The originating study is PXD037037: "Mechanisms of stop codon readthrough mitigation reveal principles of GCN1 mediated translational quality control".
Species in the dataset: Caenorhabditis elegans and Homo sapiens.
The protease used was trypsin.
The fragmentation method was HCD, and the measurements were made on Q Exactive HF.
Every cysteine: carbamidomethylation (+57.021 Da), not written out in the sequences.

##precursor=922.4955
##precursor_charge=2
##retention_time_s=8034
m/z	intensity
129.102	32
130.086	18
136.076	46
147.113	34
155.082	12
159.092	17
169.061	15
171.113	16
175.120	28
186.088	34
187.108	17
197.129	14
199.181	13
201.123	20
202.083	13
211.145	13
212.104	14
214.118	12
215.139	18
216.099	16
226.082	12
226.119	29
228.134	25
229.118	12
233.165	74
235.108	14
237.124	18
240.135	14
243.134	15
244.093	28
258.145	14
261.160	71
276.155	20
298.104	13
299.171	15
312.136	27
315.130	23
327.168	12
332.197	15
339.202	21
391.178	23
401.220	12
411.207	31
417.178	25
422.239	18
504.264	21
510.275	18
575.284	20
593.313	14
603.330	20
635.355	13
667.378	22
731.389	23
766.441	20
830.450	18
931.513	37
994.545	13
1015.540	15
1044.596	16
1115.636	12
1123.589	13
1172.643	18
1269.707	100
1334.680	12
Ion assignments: y1-H2O+ = 129.102 | y1-NH3+ = 130.086 | y1+ = 147.113 | int. PG = 155.082 | int. AN = 186.088 | int. IT-H2O = 197.129 | int. TV = 201.123 | int. IT = 215.139 | int. NE-CO = 216.099 | int. NE-H2O = 226.082 | int. PGA = 226.119 | int. VQ = 228.134 | int. ID = 229.118 | a2+ = 233.165 | int. NE = 244.093 | y2-H2O+ = 258.145 | b2+ = 261.160 | y2+ = 276.155 | int. LAN = 299.171 | int. ANE = 315.130 | b3+ = 332.197 | int. PGAI = 339.202 | y3+ = 391.178 | y4+ = 504.264 | b5+ = 575.284 | y5+ = 603.330 | y12++ = 635.355 | y6+ = 731.389 | y7+ = 830.450 | y8+ = 931.513 | y9+ = 1044.596 | y10+ = 1115.636 | y11+ = 1172.643 | y12+ = 1269.707
Peptide call: FLANEPGAITVQVIDEK, confident, 99%
Formula: C83H134N20O27 | Bond coverage: 14 of 16 | Protein's organism: Caenorhabditis elegans | Neutral mass: 1842.976 Da | Specificity: one end was not made by the enzyme